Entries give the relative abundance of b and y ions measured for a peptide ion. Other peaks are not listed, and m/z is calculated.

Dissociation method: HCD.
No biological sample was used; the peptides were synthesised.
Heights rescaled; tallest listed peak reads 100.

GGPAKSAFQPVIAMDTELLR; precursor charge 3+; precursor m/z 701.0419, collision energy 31
-----
(175.119,14) (y1)
(212.103,3) (b3)
(283.140,9) (b4)
(288.203,7) (y2)
(358.690,4) (b8++)
(401.287,9) (y3)
(411.235,9) (b5)
(422.719,40) (b9++)
(439.226,4) (y7++)
(471.246,43) (b10++)
(498.267,8) (b6)
(520.780,17) (b11++)
(530.330,7) (y4)
(569.304,13) (b7)
(577.322,4) (b12++)
(612.840,5) (b13++)
(629.347,20) (y11++)
(631.377,31) (y5)
(716.373,28) (b8)
(746.404,39) (y6)
(844.431,100) (b9)
(877.445,60) (y7)
(948.482,95) (y8)
(1040.552,21) (b11)
(1061.566,90) (y9)
(1160.634,9) (y10)
(1257.687,23) (y11)
-----

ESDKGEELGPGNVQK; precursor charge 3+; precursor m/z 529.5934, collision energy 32
-----
(147.113,18) (y1)
(217.082,2) (b2)
(275.171,8) (y2)
(321.682,100) (y6++)
(350.193,25) (y7++)
(374.240,6) (y3)
(460.204,2) (b4)
(488.283,5) (y4)
(517.225,2) (b5)
(545.304,37) (y5)
(642.357,81) (y6)
(646.268,8) (b6)
(685.849,3) (y13++)
(699.378,76) (y7)
(720.834,4) (b14++)
(775.310,35) (b7)
(812.462,7) (y8)
(888.395,4) (b8)
(945.416,5) (b9)
-----

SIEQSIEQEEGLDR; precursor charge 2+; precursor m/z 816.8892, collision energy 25
-----
(175.119,10) (y1)
(201.123,35) (b2)
(290.146,17) (y2)
(330.166,19) (b3)
(403.230,6) (y3)
(458.225,14) (b4)
(460.251,27) (y4)
(545.257,15) (b5)
(588.281,2) (y10++)
(589.294,23) (y5)
(652.310,14) (y11++)
(658.341,5) (b6)
(716.831,11) (y12++)
(718.337,29) (y6)
(787.383,3) (b7)
(846.395,44) (y7)
(975.438,100) (y8)
(1044.484,4) (b9)
(1088.522,44) (y9)
(1173.527,3) (b10)
(1175.554,69) (y10)
(1303.612,16) (y11)
(1432.655,15) (y12)
-----

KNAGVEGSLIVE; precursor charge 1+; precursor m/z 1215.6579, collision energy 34
-----
(243.145,15) (b2)
(247.129,4) (y2)
(314.182,16) (b3)
(371.204,6) (b4)
(470.272,59) (b5)
(599.315,60) (b6)
(656.336,26) (b7)
(743.368,43) (b8)
(856.452,99) (b9)
(969.536,100) (b10)
(1068.605,53) (b11)
-----

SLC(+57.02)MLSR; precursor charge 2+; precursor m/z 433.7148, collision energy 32
-----
(175.119,19) (y1)
(201.123,12) (b2)
(253.641,1) (y4++)
(262.151,12) (y2)
(333.657,6) (y5++)
(361.154,4) (b3)
(375.235,24) (y3)
(492.194,1) (b4)
(506.276,38) (y4)
(666.306,100) (y5)
(779.390,1) (y6)
-----

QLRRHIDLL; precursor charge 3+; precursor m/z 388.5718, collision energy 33
-----
(132.102,11) (y1)
(242.150,1) (b2)
(245.186,1) (y2)
(277.680,1) (b4++)
(346.209,5) (b5++)
(398.251,1) (b3)
(402.751,4) (b6++)
(460.265,100) (b7++)
(461.783,1) (y7++)
(516.807,2) (b8++)
(518.325,1) (y8++)
(554.352,2) (b4)
-----

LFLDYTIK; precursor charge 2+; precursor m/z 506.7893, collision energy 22
-----
(147.113,2) (y1)
(260.197,2) (y2)
(261.160,70) (b2)
(361.245,2) (y3)
(374.244,4) (b3)
(376.713,3) (y6++)
(450.247,6) (y7++)
(489.271,1) (b4)
(524.308,6) (y4)
(639.335,17) (y5)
(652.334,1) (b5)
(752.419,100) (y6)
(866.466,1) (b7)
(899.487,21) (y7)
-----

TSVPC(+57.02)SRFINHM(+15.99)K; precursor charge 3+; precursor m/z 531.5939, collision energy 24
-----
(147.113,1) (y1)
(189.087,11) (b2)
(288.155,2) (b3)
(604.787,2) (y9++)
(653.313,100) (y10++)
(702.847,19) (y11++)
(746.363,7) (y12++)
-----

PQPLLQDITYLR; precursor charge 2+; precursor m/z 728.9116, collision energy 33
-----
(175.119,16) (y1)
(226.119,70) (b2)
(288.203,3) (y2)
(323.171,3) (b3)
(436.255,6) (b4)
(552.314,6) (y4)
(616.356,23) (y10++)
(665.398,14) (y5)
(780.425,11) (y6)
(908.484,22) (y7)
(1021.568,22) (y8)
(1134.652,5) (y9)
(1231.704,100) (y10)
-----

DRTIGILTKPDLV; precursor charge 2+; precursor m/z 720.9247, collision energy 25
-----
(118.086,1) (y1)
(231.170,8) (y2)
(272.135,3) (b2)
(373.183,3) (b3)
(443.250,92) (y4)
(486.267,7) (b4)
(499.803,2) (b9++)
(543.289,2) (b5)
(548.330,12) (b10++)
(571.345,14) (y5)
(605.843,73) (b11++)
(656.373,39) (b6)
(662.385,46) (b12++)
(663.411,55) (y12++)
(672.393,10) (y6)
(769.457,38) (b7)
(785.477,12) (y7)
(870.504,32) (b8)
(955.582,4) (y9)
(998.599,100) (b9)
(1169.714,2) (y11)
-----